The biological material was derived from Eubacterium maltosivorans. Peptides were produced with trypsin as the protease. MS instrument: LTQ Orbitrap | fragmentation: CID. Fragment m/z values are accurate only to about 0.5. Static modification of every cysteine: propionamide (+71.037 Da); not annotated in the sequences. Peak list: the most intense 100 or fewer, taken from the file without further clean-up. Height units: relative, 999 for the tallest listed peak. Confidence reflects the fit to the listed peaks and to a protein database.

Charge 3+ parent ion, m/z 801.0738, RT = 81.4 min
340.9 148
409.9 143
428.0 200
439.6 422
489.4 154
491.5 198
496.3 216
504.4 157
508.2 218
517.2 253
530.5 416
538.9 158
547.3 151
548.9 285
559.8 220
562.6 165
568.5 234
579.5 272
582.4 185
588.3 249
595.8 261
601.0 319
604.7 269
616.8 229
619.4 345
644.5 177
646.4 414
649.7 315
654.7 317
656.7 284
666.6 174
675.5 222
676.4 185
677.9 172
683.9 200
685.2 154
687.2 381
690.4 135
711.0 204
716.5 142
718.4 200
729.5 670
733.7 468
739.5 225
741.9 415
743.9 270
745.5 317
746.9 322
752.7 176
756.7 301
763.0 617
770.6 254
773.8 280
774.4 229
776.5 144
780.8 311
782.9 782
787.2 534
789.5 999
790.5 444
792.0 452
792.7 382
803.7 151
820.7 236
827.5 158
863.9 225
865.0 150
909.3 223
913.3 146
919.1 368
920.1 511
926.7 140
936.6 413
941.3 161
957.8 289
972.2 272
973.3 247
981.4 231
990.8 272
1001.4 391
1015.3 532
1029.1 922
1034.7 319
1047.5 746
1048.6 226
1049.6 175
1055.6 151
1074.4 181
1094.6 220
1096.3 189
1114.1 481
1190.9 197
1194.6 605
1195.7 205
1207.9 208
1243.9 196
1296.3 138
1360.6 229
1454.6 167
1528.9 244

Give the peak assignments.
y(4) = 489.4, b(11)++ = 491.5, b(6) = 530.5, b(13)++ = 604.7, y(12)++ = 654.7, y(6) = 675.5, b(14)++ = 677.9, y(13)++ = 711.0, y(22)+++ = 729.5, b(16)++ = 741.9, y(23)+++ = 763.0, b(18)++ = 863.9, y(18)++ = 936.6, y(19)++ = 972.2, b(11) = 981.4, y(21)++ = 1029.1, y(10) = 1047.5, y(10) isotope = 1048.6, b(12) = 1094.6, b(23)++ = 1114.1, y(11) = 1194.6, y(11) isotope = 1195.7, b(13) = 1207.9

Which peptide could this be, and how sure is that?
DTKGGAGHGSLIIFGAEDVSDAKR (confidence 0.99)

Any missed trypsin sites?
2 in total, after K3 and K23.

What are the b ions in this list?
b6, b11, b12, b13, b14, b16, b18 and b23.

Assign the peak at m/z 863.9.
The annotation at m/z 863.9 is b(18)++, which stands for the first 18 residues (DTKGGAGHGSLIIFGAED), charge 2+.